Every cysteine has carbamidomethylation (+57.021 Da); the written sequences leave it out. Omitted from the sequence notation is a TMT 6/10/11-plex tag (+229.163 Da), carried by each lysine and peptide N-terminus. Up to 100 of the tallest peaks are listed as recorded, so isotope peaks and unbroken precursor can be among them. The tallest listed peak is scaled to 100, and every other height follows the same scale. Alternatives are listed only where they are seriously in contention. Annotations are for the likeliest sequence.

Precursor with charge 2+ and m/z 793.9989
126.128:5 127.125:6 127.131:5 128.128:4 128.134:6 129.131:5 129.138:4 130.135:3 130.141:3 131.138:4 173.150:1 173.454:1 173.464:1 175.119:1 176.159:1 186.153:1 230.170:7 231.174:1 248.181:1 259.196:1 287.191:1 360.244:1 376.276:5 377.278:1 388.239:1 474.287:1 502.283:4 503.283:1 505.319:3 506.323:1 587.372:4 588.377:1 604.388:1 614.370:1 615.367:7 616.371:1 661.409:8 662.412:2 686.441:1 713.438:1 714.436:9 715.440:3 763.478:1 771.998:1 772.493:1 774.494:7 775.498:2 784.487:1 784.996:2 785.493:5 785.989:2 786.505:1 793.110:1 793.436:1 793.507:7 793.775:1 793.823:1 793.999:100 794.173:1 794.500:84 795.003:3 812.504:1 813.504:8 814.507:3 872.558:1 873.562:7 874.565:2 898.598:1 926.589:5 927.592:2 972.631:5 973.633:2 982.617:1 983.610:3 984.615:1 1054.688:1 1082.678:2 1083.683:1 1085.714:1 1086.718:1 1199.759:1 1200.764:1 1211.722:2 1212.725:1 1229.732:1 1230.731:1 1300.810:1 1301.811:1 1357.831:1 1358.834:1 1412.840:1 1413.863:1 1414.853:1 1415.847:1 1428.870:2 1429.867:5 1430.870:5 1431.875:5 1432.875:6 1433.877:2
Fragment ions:
ion	m/z
y1 +K	376.276
y2 +E	505.319
y3 +V	604.388
y4 +G	661.409
y5 +L	774.494
y6 +V	873.562
y7 +V	972.631
y8 +I	1085.714
y9 +N	1199.759
y10 +T	1300.810
b1 +G	287.191
b2 +T	388.239
b3 +N	502.283
b4 +I	615.367
b5 +V	714.436
b6 +V	813.504
b7 +L	926.589
b8 +G	983.610
b9 +V	1082.678
b10 +E	1211.722
a1	259.196
a2	360.244
a3	474.287
a4	587.372
a5	686.441
a7	898.598
a9	1054.688
prec-H2O²⁺	784.996
prec-NH3²⁺	785.493
prec²⁺	793.999
whole tag	230.170
reporter	126.128
reporter	127.125
reporter	127.131
reporter	128.128
reporter	128.134
reporter	129.131
reporter	129.138
reporter	130.135
reporter	130.141
reporter	131.138
whole tag iso1	231.174
y1 iso1	377.278
b3 iso1	503.283
y2 iso1	506.323
a4 iso1	588.377
b4 iso1	616.371
y4 iso1	662.412
b5 iso1	715.440
y5 iso1	775.498
prec-NH3²⁺ iso1	785.989
prec²⁺ iso1	794.500
prec²⁺ iso2	795.003
b6 iso1	814.507
y6 iso1	874.565
b7 iso1	927.592
y7 iso1	973.633
b8 iso1	984.615
b9 iso1	1083.683
y8 iso1	1086.718
y9 iso1	1200.764
b10 iso1	1212.725
y10 iso1	1301.811
Top hit: GTNIVVLGVEK (high)
Molecular formula: C66[13C]8H129N15[15N]2O20 | Mass error: +1.5 ppm | Matched intensity: 88% | Cleavages seen: 10 of 10 | Taxon: Homo sapiens | Neutral mass: 1585.983 Da

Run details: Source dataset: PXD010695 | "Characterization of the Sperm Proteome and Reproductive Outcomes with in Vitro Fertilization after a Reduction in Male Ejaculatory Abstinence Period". The origin of the sample is Homo sapiens. Conditions of this sample: material: sperm from semen; clinical group: normal. The protease here was trypsin. Mass spectrometer Orbitrap Fusion, fragmentation HCD.